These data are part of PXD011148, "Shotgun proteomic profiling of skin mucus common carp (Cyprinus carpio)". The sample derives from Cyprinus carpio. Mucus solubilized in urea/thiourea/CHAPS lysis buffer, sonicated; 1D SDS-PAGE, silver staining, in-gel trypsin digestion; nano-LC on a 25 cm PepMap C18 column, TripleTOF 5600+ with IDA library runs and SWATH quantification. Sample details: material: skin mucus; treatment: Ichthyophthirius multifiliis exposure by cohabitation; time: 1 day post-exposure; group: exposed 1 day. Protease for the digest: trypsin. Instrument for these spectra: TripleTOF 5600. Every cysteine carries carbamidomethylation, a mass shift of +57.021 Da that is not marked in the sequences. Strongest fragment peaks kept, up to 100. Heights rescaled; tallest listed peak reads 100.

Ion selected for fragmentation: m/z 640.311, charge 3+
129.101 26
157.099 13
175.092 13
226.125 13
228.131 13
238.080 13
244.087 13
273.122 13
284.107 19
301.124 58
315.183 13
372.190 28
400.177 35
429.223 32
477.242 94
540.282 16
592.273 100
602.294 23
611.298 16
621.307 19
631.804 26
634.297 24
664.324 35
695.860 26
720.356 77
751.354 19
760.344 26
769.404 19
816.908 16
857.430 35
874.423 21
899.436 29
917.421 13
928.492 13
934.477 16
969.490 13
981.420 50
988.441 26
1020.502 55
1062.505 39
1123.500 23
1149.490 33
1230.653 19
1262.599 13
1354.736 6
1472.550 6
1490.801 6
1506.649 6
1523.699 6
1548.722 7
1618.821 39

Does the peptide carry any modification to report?
Negative.

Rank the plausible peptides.
GGGEVEKLEYHKDTGSGR, probability 99%

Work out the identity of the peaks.
400.177	b5
429.223	y8++
477.242	y5
592.273	y6
602.294	y16+++
621.307	y17+++
631.804	y11++
634.297	parent-H2O+++
664.324	b12++
695.860	y12++
720.356	y7
857.430	y8
874.423	y15++
899.436	b9
1020.502	y9
1062.505	b10
1262.599	y11
1618.821	y14